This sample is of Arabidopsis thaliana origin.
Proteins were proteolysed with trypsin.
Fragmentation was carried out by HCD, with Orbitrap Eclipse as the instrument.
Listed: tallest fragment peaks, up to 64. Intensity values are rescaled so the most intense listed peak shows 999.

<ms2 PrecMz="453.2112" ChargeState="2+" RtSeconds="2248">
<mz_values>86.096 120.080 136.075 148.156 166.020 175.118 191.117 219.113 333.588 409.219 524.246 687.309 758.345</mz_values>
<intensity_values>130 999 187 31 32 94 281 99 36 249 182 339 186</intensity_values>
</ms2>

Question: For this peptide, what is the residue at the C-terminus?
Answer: That is arginine (R).

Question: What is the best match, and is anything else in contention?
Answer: FAYDSFR (0.99)

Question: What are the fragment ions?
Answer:
y1 175.118
y3 409.219
y4 524.246
y5 687.309
y6 758.345
b2 219.113
a2 191.117
imm. F 120.080
imm. Y 136.075